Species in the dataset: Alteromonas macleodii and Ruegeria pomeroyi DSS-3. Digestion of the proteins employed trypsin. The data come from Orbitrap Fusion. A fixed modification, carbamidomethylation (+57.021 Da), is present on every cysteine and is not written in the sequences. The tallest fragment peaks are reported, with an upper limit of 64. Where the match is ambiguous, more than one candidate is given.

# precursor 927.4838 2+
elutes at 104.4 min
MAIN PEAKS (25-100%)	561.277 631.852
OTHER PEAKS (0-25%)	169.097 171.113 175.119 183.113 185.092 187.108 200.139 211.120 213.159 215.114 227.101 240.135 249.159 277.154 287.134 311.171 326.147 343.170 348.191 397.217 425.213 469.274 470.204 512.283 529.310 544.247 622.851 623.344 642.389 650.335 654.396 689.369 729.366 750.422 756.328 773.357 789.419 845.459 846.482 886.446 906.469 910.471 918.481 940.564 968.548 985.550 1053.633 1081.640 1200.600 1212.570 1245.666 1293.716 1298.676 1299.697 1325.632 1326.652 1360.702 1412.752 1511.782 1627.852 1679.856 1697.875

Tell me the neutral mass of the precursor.
In daltons, 1852.953, from (m/z − 1.00728) × 2.

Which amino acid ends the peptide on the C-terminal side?
Arginine, i.e. R.

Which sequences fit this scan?
- LYAEDPYRGFLPSIGR, probability 0.99

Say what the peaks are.
y11^2 631.852
y1 175.119
a2 249.159
y5 529.310
y12^2 689.369
y8 846.482
b15 1679.856
y11-17^2 623.344
b2 277.154
b11 1325.632
y11-17 1245.666
precursor-18^2 918.481
y5-17 512.283
b10 1212.570
y12-17 1360.702
y11-18^2 622.851
y9-17 985.550
y6 642.389
b3 348.191
y2-17 215.114
PS internal 185.092
y14^2 789.419
IG internal 171.113
Apparently also in the isolation window: ARDVLVSQVLPDWAER, charge 2, m/z 927.50; its peaks: b3 343.170, y4 561.277, b6 654.396, y6 773.357, y7 886.446, b9 968.548, b10 1081.640, y10 1200.600, b12 1293.716, y12 1412.752